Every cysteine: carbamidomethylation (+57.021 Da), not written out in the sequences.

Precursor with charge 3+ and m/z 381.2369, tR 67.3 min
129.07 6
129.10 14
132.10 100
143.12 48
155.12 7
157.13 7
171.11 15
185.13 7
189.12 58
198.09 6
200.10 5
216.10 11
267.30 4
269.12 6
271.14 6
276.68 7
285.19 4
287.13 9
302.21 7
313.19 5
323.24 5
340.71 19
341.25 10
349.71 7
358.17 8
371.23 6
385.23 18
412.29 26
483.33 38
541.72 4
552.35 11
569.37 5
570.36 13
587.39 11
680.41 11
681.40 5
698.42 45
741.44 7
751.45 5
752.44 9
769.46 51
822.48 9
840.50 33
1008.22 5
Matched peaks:
| m/z | ion |
|---|---|
| 132.10 | y(1) +L |
| 189.12 | y(2) +G |
| 302.21 | y(3) +L |
| 341.25 | b(3) +KLV |
| 412.29 | b(4) +A |
| 483.33 | b(5) +A |
| 570.36 | b(6) +S |
| 698.42 | b(7) +Q |
| 349.71 | b(7)^2+ |
| 769.46 | b(8) +A |
| 385.23 | b(8)^2+ |
| 840.50 | b(9) +A |
| 171.11 | y(2)-H2O |
| 323.24 | b(3)-H2O |
| 552.35 | b(6)-H2O |
| 276.68 | b(6)-H2O^2+ |
| 680.41 | b(7)-H2O |
| 340.71 | b(7)-H2O^2+ |
| 751.45 | b(8)-H2O |
| 752.44 | b(8)-NH3 |
| 822.48 | b(9)-H2O |
| 157.13 | AL-CO internal |
| 185.13 | AL internal |
| 198.09 | SQ-H2O internal |
| 200.10 | QA internal |
| 216.10 | SQ internal |
| 269.12 | ASQ-H2O internal |
| 271.14 | QAA internal |
| 287.13 | ASQ internal |
| 313.19 | AALG internal |
| 358.17 | AASQ internal |
Interpretation: KLVAASQAALGL 0.99
Mods: none; Elemental formula: C51H92N14O15; Error: +1.9 ppm; Taxon: Homo sapiens

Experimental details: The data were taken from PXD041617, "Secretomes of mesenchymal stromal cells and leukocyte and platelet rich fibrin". Taxonomy: Homo sapiens. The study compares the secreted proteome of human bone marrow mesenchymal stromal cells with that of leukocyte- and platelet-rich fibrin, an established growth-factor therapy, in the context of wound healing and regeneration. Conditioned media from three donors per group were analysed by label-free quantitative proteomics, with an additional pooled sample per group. Proteins were digested with trypsin. Spectra were acquired by HCD fragmentation; the instrument was LTQ Orbitrap Elite.